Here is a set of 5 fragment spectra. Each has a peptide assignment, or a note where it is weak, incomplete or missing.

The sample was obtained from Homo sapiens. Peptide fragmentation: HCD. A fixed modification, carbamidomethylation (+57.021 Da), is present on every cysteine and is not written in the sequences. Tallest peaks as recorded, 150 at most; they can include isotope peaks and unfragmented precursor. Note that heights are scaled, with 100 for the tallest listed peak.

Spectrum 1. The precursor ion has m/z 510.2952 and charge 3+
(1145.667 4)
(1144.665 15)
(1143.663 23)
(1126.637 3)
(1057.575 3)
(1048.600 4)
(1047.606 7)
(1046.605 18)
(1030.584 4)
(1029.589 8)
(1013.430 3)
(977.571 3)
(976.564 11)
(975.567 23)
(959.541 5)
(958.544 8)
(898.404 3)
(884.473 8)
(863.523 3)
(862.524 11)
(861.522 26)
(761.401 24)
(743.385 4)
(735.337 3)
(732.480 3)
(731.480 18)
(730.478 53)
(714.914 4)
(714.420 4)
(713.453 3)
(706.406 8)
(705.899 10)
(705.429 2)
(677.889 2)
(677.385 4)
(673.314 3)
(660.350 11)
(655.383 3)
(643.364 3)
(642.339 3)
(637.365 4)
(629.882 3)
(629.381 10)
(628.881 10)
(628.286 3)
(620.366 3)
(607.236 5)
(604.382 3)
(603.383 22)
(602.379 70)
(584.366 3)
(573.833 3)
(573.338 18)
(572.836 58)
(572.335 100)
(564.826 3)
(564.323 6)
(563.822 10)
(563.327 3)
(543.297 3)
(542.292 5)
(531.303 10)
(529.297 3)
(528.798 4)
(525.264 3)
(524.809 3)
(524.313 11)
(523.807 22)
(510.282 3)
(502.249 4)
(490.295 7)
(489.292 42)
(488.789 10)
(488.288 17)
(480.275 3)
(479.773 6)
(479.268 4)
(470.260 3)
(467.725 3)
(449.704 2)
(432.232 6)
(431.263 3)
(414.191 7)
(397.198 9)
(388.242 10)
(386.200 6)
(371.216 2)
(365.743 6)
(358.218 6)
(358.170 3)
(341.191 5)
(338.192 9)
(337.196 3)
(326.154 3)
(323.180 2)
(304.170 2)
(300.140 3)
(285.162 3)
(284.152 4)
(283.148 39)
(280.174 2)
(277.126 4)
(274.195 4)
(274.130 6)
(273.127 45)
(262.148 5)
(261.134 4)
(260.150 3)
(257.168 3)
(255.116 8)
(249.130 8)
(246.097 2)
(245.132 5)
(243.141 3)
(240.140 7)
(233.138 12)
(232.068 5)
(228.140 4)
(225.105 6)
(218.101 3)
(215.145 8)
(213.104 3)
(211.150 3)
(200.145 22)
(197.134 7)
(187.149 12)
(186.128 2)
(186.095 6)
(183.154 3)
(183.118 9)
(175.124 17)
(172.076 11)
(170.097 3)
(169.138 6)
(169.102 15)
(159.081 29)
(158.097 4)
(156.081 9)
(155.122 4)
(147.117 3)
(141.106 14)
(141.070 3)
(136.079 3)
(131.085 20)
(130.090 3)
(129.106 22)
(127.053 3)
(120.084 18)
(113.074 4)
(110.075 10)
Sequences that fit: {"TGNLPANM[+15.9949]KKARVI": "strong"}
Peak identities: 572.335 [y10++], 572.836 [y10++ iso1], 861.522 [y7], 1143.663 [y10], 975.567 [y8], 523.807 [y9++], 573.338 [y10++ iso2], 1046.605 [y9], 488.288 [y8++], 1144.665 [y10 iso1], 976.564 [y8 iso1], 524.313 [y9++ iso1], 862.524 [y7 iso1], 628.881 [y11++], 563.822 [y10-NH3++], 488.789 [y8++ iso1], 629.381 [y11++ iso1], 705.899 [y13-NH3++], 706.406 [y13-NH3++ iso1], 958.544 [y8-NH3], 1029.589 [y9-NH3], 1047.606 [y9 iso1], 564.323 [y10-NH3++ iso1], 479.773 [y8-NH3++], 386.200 [b4], 959.541 [y8-NH3 iso1], 1030.584 [y9-NH3 iso1], 677.385 [y12-NH3++], 1048.600 [y9 iso2], 714.420 [y13++], 1145.667 [y10 iso2], 977.571 [y8 iso2], 431.263 [y7++], 620.366 [y11-NH3++], 1126.637 [y10-NH3], 863.523 [y7 iso2], 629.882 [y11++ iso2], 564.826 [y10-NH3++ iso2], 480.275 [y8-NH3++ iso1], 677.889 [y12-NH3++ iso1]

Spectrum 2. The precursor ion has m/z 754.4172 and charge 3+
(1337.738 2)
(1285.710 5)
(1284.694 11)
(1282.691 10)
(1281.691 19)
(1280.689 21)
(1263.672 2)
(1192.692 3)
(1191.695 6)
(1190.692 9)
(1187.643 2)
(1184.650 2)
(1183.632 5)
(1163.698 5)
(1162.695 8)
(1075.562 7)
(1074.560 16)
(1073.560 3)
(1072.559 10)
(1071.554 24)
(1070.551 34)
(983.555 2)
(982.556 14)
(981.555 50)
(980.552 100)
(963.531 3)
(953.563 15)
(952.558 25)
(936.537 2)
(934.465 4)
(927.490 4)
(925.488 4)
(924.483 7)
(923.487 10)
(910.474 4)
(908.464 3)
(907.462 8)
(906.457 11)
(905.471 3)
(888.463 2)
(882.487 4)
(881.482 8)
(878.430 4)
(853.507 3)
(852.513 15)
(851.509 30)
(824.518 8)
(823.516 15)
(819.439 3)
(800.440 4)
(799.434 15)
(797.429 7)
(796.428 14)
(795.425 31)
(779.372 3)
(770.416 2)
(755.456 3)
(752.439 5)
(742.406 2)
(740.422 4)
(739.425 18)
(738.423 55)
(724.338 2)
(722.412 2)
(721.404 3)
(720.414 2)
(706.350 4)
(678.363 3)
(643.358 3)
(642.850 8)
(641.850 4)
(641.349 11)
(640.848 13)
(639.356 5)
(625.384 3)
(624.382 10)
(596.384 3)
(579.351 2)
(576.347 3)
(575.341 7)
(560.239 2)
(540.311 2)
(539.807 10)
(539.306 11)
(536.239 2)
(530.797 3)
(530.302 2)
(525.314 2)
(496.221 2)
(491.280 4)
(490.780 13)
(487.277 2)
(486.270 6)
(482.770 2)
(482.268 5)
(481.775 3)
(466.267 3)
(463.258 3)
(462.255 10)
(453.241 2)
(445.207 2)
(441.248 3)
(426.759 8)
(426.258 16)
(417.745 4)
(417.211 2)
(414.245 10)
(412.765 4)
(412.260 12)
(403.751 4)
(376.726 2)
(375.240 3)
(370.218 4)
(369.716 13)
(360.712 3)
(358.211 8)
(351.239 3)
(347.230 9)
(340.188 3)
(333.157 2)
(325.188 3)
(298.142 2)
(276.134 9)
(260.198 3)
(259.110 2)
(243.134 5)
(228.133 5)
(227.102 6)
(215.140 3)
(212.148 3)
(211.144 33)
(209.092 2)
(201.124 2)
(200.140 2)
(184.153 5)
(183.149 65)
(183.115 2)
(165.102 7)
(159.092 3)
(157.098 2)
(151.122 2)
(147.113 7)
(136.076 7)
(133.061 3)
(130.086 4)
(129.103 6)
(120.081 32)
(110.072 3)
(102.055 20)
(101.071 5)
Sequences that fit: {"VGTRPINLEPIFQGYIDSLK isolated at M+1": "strong"}
Peak identities: 980.552 [b9], 183.149 [internal PI-CO], 738.423 [b7], 981.555 [b9 iso1], 1070.551 [y9], 211.144 [internal PI], 120.081 [imm(F)], 795.425 [y7], 851.509 [b8], 952.558 [a9], 1071.554 [y9 iso1], 1280.689 [y11], 102.055 [imm(E)], 1281.691 [y11 iso1], 739.425 [b7 iso1], 426.258 [b8++], 823.516 [a8], 953.563 [a9 iso1], 852.513 [b8 iso1], 982.556 [b9 iso2], 796.428 [y7 iso1], 640.848 [y11++], 490.780 [b9++], 369.716 [b7++], 906.457 [y8-NH3], 539.306 [b10++], 641.349 [y11++ iso1], 923.487 [y8], 1072.559 [y9 iso2], 624.382 [b6], 462.255 [y4], 539.807 [b10++ iso1], 414.245 [b4], 1282.691 [y11 iso2], 276.134 [internal FQ], 347.230 [y3], 1190.692 [b11], 824.518 [a8 iso1], 1162.695 [a11], 907.462 [y8-NH3 iso1], 426.759 [b8++ iso1], 358.211 [internal PIF], 924.483 [y8 iso1], 797.429 [y7 iso2], 575.341 [y5], 136.076 [imm(Y)], 147.113 [y1], 486.270 [internal PIFQ], 227.102 [internal EP], 129.103 [a2], 1191.695 [b11 iso1], 482.268 [b9-NH3++], 101.071 [imm(Q)], 243.134 [internal LE], 1183.632 [y10], 228.133 [internal IN], 1163.698 [a11 iso1], 184.153 [internal PI-CO iso1], 641.850 [y11++ iso2], 491.280 [b9++ iso1], 130.086 [y1-NH3], 740.422 [b7 iso2], 370.218 [b7++ iso1], 925.488 [y8 iso2], 417.745 [b8-NH3++], 596.384 [a6], 325.188 [internal PIN], 360.712 [b7-H2O++], 530.797 [b10-NH3++], 908.464 [y8-NH3 iso2], 963.531 [b9-NH3], 340.188 [internal LEP], 481.775 [b9-H2O++], 721.404 [b7-NH3], 625.384 [b6 iso1], 1073.560 [y9 iso3], 260.198 [y2], 212.148 [internal PI iso1], 463.258 [y4 iso1], 905.471 [y8-H2O], 576.347 [y5 iso1], 215.140 [internal LE-CO], 1192.692 [b11 iso2], 453.241 [y8-H2O++], 540.311 [b10++ iso2], 157.098 [b2], 496.221 [internal FQGY], 983.555 [b9 iso3], 482.770 [b9-NH3++ iso1], 333.157 [internal FQG], 530.302 [b10-H2O++], 209.092 [internal EP-H2O], 200.140 [internal IN-CO], 720.414 [b7-H2O], 183.115 [internal SL-H2O], 1263.672 [y11-NH3], 487.277 [internal PIFQ iso1], 722.412 [b7-NH3 iso1], 201.124 [internal SL]

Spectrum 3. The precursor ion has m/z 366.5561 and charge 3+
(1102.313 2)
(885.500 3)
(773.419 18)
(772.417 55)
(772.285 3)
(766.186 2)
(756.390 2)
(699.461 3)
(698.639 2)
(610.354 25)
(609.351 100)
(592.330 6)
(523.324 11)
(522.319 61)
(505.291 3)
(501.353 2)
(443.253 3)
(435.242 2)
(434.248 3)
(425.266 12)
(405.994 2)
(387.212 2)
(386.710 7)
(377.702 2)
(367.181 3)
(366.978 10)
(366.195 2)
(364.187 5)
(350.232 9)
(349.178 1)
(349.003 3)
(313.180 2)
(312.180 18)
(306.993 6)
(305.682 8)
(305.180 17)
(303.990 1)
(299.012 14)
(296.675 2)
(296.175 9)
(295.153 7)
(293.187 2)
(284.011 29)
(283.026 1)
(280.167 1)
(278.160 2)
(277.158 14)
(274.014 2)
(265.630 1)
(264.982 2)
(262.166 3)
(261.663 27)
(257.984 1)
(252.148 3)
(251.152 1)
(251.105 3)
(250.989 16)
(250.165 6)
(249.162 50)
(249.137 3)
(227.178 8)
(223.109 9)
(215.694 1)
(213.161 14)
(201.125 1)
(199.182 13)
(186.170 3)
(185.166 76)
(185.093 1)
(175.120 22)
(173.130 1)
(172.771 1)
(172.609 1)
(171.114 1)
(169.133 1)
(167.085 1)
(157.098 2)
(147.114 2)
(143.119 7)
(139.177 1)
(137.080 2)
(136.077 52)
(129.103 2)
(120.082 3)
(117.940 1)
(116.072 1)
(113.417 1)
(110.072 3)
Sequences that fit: {"VILYSPIHR": "very strong"}
Peak identities: 609.351 [y5], 185.166 [a2], 522.319 [y4], 772.417 [y6], 136.077 [imm(Y)], 249.162 [internal LY-CO], 261.663 [y4++], 610.354 [y5 iso1], 175.120 [y1], 312.180 [y2], 773.419 [y6 iso1], 305.180 [y5++], 277.158 [internal LY], 213.161 [b2], 199.182 [internal IL-CO], 425.266 [y3], 523.324 [y4 iso1], 296.175 [y5-H2O++], 223.109 [internal YS-CO], 227.178 [internal IL], 305.682 [y5++ iso1], 386.710 [y6++], 295.153 [y2-NH3], 250.165 [internal LY-CO iso1], 592.330 [y5-NH3], 364.187 [internal LYS], 186.170 [a2 iso1], 443.253 [y7++], 251.105 [internal YS], 505.291 [y4-NH3], 262.166 [y4++ iso1], 885.500 [y7], 110.072 [imm(H)], 434.248 [y7-H2O++], 296.675 [y5-H2O++ iso1], 157.098 [internal SP-CO], 137.080 [imm(Y) iso1], 377.702 [y6-H2O++], 387.212 [y6++ iso1], 278.160 [internal LY iso1], 313.180 [y2 iso1], 185.093 [internal SP], 251.152 [internal IH], 167.085 [internal SP-H2O]

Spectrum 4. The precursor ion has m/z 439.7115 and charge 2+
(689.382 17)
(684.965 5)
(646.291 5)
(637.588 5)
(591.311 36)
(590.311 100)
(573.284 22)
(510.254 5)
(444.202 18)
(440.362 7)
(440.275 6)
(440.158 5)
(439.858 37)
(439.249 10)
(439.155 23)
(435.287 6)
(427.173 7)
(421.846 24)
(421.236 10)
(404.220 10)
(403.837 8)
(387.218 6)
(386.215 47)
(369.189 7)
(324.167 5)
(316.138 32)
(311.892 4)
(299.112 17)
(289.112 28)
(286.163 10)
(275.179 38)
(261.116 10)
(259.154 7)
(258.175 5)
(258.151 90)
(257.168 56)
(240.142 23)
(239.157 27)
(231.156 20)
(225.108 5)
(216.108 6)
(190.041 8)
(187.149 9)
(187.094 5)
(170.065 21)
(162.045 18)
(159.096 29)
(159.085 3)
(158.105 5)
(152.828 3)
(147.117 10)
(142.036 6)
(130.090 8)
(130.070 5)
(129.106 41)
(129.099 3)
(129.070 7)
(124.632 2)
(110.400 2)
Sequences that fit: {"[+42.0106]-M[+15.9949]VWEQK": "weak"}
Peak identities: 404.220 [y3]

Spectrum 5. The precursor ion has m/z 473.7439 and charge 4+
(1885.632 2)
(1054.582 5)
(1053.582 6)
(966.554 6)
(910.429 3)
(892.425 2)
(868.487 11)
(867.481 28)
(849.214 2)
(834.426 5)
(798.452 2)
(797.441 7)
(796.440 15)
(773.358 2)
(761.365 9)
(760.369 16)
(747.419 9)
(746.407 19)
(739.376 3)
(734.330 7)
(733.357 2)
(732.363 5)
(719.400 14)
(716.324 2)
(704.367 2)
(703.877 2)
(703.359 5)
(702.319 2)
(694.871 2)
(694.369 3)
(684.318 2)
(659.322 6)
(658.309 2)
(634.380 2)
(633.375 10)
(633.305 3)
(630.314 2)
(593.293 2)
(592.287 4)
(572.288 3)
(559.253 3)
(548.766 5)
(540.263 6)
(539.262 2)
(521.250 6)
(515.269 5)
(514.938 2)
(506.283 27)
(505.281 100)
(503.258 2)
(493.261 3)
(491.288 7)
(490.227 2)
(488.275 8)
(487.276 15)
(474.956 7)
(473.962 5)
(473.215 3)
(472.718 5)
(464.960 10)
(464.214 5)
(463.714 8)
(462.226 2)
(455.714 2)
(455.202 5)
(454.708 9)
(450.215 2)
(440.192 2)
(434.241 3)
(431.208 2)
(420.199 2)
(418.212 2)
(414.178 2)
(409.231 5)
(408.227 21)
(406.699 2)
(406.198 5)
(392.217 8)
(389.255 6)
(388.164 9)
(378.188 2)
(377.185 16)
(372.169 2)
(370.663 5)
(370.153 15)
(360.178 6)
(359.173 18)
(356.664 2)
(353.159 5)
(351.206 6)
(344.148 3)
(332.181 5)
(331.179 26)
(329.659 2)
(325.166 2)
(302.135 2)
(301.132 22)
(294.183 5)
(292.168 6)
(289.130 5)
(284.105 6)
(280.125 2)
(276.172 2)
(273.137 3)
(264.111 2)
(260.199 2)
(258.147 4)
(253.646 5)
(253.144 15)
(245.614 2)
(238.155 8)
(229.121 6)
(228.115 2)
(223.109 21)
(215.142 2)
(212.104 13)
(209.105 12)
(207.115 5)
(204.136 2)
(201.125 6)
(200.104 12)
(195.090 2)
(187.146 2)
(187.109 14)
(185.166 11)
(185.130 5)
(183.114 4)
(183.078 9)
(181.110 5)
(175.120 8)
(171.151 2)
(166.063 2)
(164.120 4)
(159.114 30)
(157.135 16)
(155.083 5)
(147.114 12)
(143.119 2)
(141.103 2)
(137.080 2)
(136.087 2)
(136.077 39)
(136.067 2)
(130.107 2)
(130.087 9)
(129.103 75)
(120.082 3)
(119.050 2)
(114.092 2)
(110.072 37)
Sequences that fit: {"VSYHASGHSVAYKPGGFK": "very strong"}
Peak identities: 505.281 [y5], 129.103 [y1-H2O], 136.077 [imm(Y)], 110.072 [imm(H)], 159.114 [a2], 867.481 [y8], 506.283 [y5 iso1], 301.132 [internal YH], 408.227 [y4], 359.173 [internal PGGF], 253.144 [y5++], 796.440 [y7], 370.153 [internal SYH-H2O], 187.109 [b2], 212.104 [internal PGG], 147.114 [y1], 209.105 [internal HA], 868.487 [y8 iso1], 633.375 [y6], 388.164 [internal SYH], 130.087 [y1-NH3], 454.708 [b9-H2O++], 463.714 [b9++], 797.441 [y7 iso1], 966.554 [y9], 292.168 [internal YK], 1053.582 [y10], 351.206 [y3], 360.178 [internal PGGF iso1], 540.263 [b5-H2O], 294.183 [y2], 155.083 [internal PG], 253.646 [y5++ iso1], 409.231 [y4 iso1], 353.159 [internal HASG], 464.214 [b9++ iso1], 548.766 [b11++], 1054.582 [y10 iso1], 181.110 [internal HA-CO], 258.147 [internal SVA], 273.137 [internal YH-CO], 434.241 [y8++], 120.082 [imm(F)], 694.369 [y14-H2O++], 634.380 [y6 iso1], 684.318 [b7-H2O], 694.871 [y14-H2O++ iso1], 302.135 [internal YH iso1], 137.080 [imm(Y) iso1], 130.107 [y1-H2O iso1], 372.169 [internal YHA], 702.319 [b7], 420.199 [b8++], 195.090 [internal GH], 514.938 [y15+++], 276.172 [y2-H2O]